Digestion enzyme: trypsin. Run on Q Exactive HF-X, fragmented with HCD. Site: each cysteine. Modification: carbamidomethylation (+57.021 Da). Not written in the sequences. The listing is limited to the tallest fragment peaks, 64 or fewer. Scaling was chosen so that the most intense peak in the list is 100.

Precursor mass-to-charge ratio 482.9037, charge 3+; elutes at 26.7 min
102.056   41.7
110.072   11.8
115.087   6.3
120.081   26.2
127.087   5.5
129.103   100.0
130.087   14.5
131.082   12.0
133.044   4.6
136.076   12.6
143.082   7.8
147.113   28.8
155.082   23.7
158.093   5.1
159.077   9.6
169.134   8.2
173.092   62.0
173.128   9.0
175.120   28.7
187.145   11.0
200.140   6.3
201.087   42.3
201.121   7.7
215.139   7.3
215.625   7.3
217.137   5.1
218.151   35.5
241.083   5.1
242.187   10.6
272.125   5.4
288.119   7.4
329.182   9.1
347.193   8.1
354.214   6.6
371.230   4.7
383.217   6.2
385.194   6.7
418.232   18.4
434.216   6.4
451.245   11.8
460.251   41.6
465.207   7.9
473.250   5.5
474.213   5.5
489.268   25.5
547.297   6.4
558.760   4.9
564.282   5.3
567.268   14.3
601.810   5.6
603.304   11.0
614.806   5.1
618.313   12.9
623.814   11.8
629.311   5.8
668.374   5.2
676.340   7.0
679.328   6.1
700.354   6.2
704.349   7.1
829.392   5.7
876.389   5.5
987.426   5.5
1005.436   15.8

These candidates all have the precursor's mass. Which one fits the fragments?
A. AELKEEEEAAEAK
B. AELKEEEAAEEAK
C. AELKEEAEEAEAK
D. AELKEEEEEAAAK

A, peptide AELKEEEEAAEAK. Matched b and y fragment ions: 13 for A, 11 for B, 10 for C and 11 for D.

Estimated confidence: very high
Peak identities: 147.113 (y1); 218.151 (y2); 347.193 (y3); 418.232 (y4); 489.268 (y5); 618.313 (y6); 876.389 (y8); 1005.436 (y9); 567.268 (y10^2); 623.814 (y11^2); 201.087 (b2); 700.354 (b6); 829.392 (b7); 129.103 (y1-18); 130.087 (y1-17); 200.140 (y2-18); 201.121 (y2-17); 329.182 (y3-18); 987.426 (y9-18); 558.760 (y10-17^2); 614.806 (y11-18^2); 679.328 (y12-18^2); 173.092 (a2); 272.125 (internal EAA); 371.230 (internal ELK); 102.056 (immonium E)